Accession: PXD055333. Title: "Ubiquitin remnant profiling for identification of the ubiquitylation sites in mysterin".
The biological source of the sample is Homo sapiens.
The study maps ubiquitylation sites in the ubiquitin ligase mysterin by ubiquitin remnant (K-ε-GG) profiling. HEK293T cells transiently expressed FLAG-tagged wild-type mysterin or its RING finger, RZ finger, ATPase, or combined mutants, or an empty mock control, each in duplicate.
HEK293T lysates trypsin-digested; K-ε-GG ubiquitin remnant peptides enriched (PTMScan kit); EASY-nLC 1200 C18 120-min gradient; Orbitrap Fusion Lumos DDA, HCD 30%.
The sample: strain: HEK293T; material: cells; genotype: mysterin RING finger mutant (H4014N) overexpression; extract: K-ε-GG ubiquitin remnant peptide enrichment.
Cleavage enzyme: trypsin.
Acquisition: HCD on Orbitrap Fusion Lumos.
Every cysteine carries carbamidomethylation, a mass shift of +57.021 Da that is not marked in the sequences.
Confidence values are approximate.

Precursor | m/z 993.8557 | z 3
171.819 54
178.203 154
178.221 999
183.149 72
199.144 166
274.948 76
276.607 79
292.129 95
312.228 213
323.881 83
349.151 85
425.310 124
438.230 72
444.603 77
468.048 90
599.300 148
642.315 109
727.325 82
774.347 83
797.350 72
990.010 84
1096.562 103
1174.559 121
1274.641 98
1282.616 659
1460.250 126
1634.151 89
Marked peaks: [(797.350, "y6"), (1282.616, "y10"), (199.144, "b2"), (312.228, "b3"), (425.310, "b4"), (276.607, "y4-NH3^2+")]
Sequence: VVLIVGETGSGK[GG]TTQIPQFLLDDCFK (prob. 0.60)
Neutral mass: 2978.545 Da